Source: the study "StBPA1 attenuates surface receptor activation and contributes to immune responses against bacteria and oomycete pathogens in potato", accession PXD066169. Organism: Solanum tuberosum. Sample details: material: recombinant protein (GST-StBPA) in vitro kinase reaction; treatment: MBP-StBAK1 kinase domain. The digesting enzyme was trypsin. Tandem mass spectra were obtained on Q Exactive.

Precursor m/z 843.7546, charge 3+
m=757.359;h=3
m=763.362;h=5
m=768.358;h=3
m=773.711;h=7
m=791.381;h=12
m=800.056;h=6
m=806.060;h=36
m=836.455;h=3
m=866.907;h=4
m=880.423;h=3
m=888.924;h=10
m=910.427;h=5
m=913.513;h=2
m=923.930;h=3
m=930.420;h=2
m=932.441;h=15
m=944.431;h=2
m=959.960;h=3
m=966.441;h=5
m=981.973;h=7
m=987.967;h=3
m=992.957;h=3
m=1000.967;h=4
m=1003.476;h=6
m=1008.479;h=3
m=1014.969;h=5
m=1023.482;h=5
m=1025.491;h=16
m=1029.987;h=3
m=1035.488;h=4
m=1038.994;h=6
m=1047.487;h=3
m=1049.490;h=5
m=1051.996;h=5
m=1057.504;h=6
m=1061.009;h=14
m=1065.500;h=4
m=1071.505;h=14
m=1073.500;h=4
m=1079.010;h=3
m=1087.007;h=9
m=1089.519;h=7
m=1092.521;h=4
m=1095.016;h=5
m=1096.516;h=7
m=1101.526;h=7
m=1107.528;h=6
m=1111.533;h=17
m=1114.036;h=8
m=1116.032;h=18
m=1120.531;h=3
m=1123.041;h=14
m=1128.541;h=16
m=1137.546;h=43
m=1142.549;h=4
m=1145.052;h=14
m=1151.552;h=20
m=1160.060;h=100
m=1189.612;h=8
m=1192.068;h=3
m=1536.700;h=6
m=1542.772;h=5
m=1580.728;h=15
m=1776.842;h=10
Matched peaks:
913.513 y10+
1580.728 y16+
1776.842 y18+ +PV
888.924 y18++
932.441 y19++ +S
981.973 y20++ +V
1025.491 y21++ +S
1061.009 y22++ +A
1111.533 y23++ +T
1160.060 y24++ +P
773.711 y24+++
806.060 y25+++ +P
923.930 y19-NH3++
1051.996 y22-H2O++
1151.552 y24-NH3++
Peptide candidates: {"LPPTASVSPVPTESTNAPAAGSAIQK + a calcium ion in place of two protons (+37.947 Da) (site open)": "about even, 40%"}
Observed mass: 2528.242 Da